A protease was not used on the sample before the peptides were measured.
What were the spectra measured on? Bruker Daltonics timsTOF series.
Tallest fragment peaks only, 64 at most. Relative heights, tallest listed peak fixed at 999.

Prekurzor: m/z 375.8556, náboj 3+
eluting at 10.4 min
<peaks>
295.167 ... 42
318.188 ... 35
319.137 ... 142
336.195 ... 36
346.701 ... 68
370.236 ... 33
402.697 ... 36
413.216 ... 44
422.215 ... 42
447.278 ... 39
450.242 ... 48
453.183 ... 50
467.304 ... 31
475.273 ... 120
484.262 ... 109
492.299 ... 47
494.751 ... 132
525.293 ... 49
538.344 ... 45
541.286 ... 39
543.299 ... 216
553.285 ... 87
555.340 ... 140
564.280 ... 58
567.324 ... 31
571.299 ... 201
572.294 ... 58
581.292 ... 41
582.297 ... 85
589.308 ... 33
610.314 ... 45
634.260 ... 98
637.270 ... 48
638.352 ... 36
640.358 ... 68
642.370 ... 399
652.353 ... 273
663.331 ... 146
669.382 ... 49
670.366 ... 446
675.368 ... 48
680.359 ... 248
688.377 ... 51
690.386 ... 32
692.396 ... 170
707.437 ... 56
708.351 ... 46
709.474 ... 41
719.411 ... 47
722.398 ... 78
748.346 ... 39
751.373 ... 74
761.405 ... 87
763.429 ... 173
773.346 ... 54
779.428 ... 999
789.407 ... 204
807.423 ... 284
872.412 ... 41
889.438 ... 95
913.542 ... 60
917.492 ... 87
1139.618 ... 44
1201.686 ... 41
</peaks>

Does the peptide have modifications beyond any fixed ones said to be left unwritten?
No.

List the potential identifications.
HVVRPMSHY
How sure: 0.99
Alternatives: -

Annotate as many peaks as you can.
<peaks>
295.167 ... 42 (unknown)
318.188 ... 35 (b3-18)
319.137 ... 142 (y2)
336.195 ... 36 (unknown)
346.701 ... 68 (unknown)
370.236 ... 33 (unknown)
402.697 ... 36 (unknown)
413.216 ... 44 (unknown)
422.215 ... 42 (unknown)
447.278 ... 39 (unknown)
450.242 ... 48 (unknown)
453.183 ... 50 (unknown)
467.304 ... 31 (unknown)
475.273 ... 120 (b4-17)
484.262 ... 109 (unknown)
492.299 ... 47 (b4)
494.751 ... 132 (y8^2+)
525.293 ... 49 (unknown)
538.344 ... 45 (unknown)
541.286 ... 39 (unknown)
543.299 ... 216 (unknown)
553.285 ... 87 (unknown)
555.340 ... 140 (unknown)
564.280 ... 58 (unknown)
567.324 ... 31 (unknown)
571.299 ... 201 (unknown)
572.294 ... 58 (unknown)
581.292 ... 41 (unknown)
582.297 ... 85 (unknown)
589.308 ... 33 (unknown)
610.314 ... 45 (unknown)
634.260 ... 98 (y5)
637.270 ... 48 (unknown)
638.352 ... 36 (unknown)
640.358 ... 68 (unknown)
642.370 ... 399 (unknown)
652.353 ... 273 (unknown)
663.331 ... 146 (unknown)
669.382 ... 49 (unknown)
670.366 ... 446 (unknown)
675.368 ... 48 (unknown)
680.359 ... 248 (unknown)
688.377 ... 51 (unknown)
690.386 ... 32 (unknown)
692.396 ... 170 (unknown)
707.437 ... 56 (unknown)
708.351 ... 46 (unknown)
709.474 ... 41 (unknown)
719.411 ... 47 (unknown)
722.398 ... 78 (unknown)
748.346 ... 39 (unknown)
751.373 ... 74 (unknown)
761.405 ... 87 (unknown)
763.429 ... 173 (unknown)
773.346 ... 54 (unknown)
779.428 ... 999 (a7)
789.407 ... 204 (b7-18)
807.423 ... 284 (b7)
872.412 ... 41 (unknown)
889.438 ... 95 (unknown)
913.542 ... 60 (unknown)
917.492 ... 87 (unknown)
1139.618 ... 44 (unknown)
1201.686 ... 41 (unknown)
</peaks>

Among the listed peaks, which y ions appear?
y2, y5 and y8.

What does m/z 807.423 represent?
m/z: 807.423 | Ion: b7 | Description: the first 7 residues (HVVRPMS), charge 1+

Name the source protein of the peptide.
Large proline-rich protein BAG6 (BAG6, P46379), residues 356 to 364.